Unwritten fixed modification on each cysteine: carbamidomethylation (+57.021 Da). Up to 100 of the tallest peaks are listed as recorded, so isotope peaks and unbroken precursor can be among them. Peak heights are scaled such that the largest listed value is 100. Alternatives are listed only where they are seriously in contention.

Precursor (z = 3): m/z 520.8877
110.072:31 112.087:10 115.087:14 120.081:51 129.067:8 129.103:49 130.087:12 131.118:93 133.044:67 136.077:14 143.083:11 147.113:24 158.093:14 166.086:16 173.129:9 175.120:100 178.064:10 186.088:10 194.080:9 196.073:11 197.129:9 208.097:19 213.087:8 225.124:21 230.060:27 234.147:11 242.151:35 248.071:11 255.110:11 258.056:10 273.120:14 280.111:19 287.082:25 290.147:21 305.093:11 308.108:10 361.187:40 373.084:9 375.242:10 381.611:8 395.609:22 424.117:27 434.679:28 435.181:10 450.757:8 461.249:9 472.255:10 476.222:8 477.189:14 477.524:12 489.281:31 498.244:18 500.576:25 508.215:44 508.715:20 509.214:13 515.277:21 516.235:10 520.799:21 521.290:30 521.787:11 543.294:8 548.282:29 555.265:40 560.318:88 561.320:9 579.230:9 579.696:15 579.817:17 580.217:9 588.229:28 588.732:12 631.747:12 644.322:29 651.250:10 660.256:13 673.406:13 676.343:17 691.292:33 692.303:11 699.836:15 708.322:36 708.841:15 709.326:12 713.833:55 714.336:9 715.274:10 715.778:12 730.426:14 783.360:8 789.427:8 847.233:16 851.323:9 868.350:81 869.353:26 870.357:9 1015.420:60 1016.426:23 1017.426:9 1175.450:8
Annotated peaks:
- 175.120: y1
- 868.350: y7
- 133.044: Imm-C(cam)
- 1015.420: y8
- 120.081: Imm-F
- 508.215: y8²⁺
- 361.187: y3
- 555.265: y5
- 708.322: y6
- 242.151: b2
- 691.292: y6-NH3
- 110.072: Imm-H
- 434.679: y7²⁺
- 588.229: y9²⁺
- 869.353: y7 M+1
- 287.082: internal GSC-H2O
- 1016.426: y8 M+1
- 290.147: y2
- 225.124: b2-NH3
- 508.715: y8²⁺ M+1
- 498.244: y4
- 273.120: y2-NH3
- 158.093: y1-NH3
- 660.256: y11²⁺
- 509.214: y8²⁺ M+2
- 715.778: y12-NH3²⁺
- 588.732: y9²⁺ M+1
- 709.326: y6 M+1
- 631.747: y10²⁺
- 305.093: internal GSC
- 112.087: Imm-R-NH3
- 715.274: y12-H2O²⁺
- 651.250: y11-H2O²⁺
- 435.181: y7²⁺ M+1
- 870.357: y7 M+2
- 851.323: y7-NH3
- 1017.426: y8 M+2
- 579.230: y9-H2O²⁺
- 1175.450: y9
Candidate: LQGSCFCH(ox)GHADR 90%
Formula: C62H93N23O21S2 | Theoretical neutral mass: 1559.6358 Da | Matched intensity: 48% | Bonds covered: 11 of 12 | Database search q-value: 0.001 | Source protein: Laminin subunit beta-3 (LAMB3, Q13751) | Protein positions: 246-258 | Species: Homo sapiens | Measured neutral mass: 1559.641 Da

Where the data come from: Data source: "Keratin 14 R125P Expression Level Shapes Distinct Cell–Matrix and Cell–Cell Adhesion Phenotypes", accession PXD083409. The sample under study is from Homo sapiens. Proteolysis was carried out with trypsin. Mass spectrometer: Q Exactive HF.